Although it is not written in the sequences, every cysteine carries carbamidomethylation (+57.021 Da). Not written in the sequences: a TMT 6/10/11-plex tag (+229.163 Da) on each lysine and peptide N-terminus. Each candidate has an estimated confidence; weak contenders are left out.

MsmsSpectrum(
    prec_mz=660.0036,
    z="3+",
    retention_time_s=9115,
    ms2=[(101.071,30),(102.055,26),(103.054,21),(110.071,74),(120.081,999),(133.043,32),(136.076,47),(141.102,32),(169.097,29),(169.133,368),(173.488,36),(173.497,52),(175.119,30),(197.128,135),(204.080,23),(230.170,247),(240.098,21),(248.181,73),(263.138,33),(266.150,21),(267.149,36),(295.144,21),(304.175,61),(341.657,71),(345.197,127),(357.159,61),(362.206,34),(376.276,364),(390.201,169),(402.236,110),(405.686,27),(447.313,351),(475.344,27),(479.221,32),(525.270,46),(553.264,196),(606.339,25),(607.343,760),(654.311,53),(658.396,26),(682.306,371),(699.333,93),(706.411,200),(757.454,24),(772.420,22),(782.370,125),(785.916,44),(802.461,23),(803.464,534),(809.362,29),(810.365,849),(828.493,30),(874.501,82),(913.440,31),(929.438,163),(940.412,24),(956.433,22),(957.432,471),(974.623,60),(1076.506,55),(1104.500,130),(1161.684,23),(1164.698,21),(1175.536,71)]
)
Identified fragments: 376.276: y1, 447.313: y2, 607.343: y3, 304.175: y3++, 706.411: y4, 803.464: y5, 402.236: y5++, 874.501: y6, 390.201: b1, 553.264: b2, 682.306: b3, 810.365: b4, 957.432: b5, 1104.500: b6, 1175.536: b7, 345.197: y4-NH3++, 940.412: b5-NH3, 362.206: a1, 525.270: a2, 654.311: a3, 782.370: a4, 929.438: a5, 1076.506: a6, 141.102: internal AP-CO, 169.097: internal AP, 169.133: internal PV-CO, 197.128: internal PV, 267.149: internal FF-CO, 295.144: internal FF, 357.159: internal PVC, 101.071: Imm-Q, 102.055: Imm-E, 120.081: Imm-F, 133.043: Imm-C(cam), 136.076: Imm-Y, 230.170: whole tag
Possible sequences:
#1 CYEQFFAPVCAK (confident, 99%)
PTMs: only the fixed ones
Error: -0.2 ppm
Share of listed intensity explained: 88%
Cleavages seen: 11 of 11
Residues the ladder does not order: none

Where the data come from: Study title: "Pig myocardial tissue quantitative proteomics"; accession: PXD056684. The specimen is from Sus scrofa domesticus. Recorded for this sample: strain: Large White; material: myocardial tissue. The digest was prepared with trypsin. Measured on Orbitrap Fusion (HCD).